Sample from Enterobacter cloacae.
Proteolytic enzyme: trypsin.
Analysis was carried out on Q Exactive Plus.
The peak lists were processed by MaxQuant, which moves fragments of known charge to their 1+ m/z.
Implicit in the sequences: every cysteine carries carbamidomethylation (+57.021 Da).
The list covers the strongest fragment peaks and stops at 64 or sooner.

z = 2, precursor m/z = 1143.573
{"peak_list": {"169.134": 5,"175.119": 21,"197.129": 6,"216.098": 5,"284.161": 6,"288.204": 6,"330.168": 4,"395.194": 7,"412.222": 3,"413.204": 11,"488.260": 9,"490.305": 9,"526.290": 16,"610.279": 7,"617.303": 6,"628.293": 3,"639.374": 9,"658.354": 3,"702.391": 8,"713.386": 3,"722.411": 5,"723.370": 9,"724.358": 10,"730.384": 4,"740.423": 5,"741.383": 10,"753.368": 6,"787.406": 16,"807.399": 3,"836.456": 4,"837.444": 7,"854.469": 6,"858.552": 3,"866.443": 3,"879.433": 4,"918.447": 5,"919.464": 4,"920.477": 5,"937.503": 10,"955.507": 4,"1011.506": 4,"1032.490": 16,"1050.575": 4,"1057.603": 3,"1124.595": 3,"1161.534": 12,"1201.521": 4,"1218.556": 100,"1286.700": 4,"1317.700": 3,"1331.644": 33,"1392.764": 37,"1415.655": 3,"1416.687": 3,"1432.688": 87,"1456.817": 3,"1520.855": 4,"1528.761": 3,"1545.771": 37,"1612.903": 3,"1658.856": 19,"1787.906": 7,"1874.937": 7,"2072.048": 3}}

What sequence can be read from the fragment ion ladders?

The precursor, m/z 1143.573 with charge state 2+, has neutral mass 2285.131 Da.

From the C-terminus, the y series, with water plus one proton (19.018) as its origin:
y1 175.119: +156.101 = R
y(n) 488.260: +313.141 = an open gap
y(n) 617.303: +129.043 = E
y(n) 730.384: +113.081 = L/I
y(n) 787.406: +57.022 = G
y(n) 918.447: +131.041 = M
y(n) 1032.490: +114.043 = N
y(n) 1161.534: +129.044 = E
y(n) 1218.556: +57.022 = G
y(n) 1331.644: +113.088 = L/I
y(n) 1432.688: +101.044 = T
y(n) 1545.771: +113.083 = L/I
y(n) 1658.856: +113.085 = L/I
y(n) 1787.906: +129.050 = E
y(n) 1874.937: +87.031 = S
The whole peptide (MH+) lies 411.20 above the last y ion, matching an open gap

b series (read from the N-terminus; start 1.007, a proton):
b2 216.098: +215.091 = tentatively N + T, or Q + S, order unknown
b4 412.222: +196.124 = tentatively P + V, order unknown
b6 628.293: +216.071 = tentatively D + T, or E + S, order unknown
b7 741.383: +113.090 = L/I
b8 854.469: +113.086 = L/I
b9 955.507: +101.038 = T

So far the sequence reads [215.091 Da][196.124 Da]SELLTLGENMGLE[313.141 Da]R, with masses in place of the unread parts. L = Leu or Ile.

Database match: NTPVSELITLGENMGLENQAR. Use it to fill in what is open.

215.091 = NT (calculated 215.091)
196.124 = PV (calculated 196.121)
313.141 = NQA (calculated 313.139)
The whole peptide comes to 2285.132 Da, against 2285.131 measured.

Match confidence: secure
Assigned peaks: 169.134 int(PV-CO) | 175.119 y1 | 197.129 int(PV) | 216.098 b2 | 284.161 int(PVS) | 330.168 int(SEL) | 395.194 b4-NH3 | 412.222 b4 | 413.204 int(PVSE) | 488.260 y4 | 526.290 int(PVSEL) | 610.279 b6-H2O | 617.303 y5 | 628.293 b6 | 639.374 int(PVSELI) | 713.386 a7 | 723.370 b7-H2O | 724.358 b7-NH3 | 730.384 y6 | 741.383 b7 | 787.406 y7 | 836.456 b8-H2O | 837.444 b8-NH3 | 854.469 b8 | 918.447 y8 | 937.503 b9-H2O | 955.507 b9 | 1032.490 y9 | 1050.575 b10-H2O | 1161.534 y10 | 1201.521 y11-NH3 | 1218.556 y11 | 1331.644 y12 | 1415.655 y13-NH3 | 1432.688 y13 | 1528.761 y14-NH3 | 1545.771 y14 | 1658.856 y15 | 1787.906 y16 | 1874.937 y17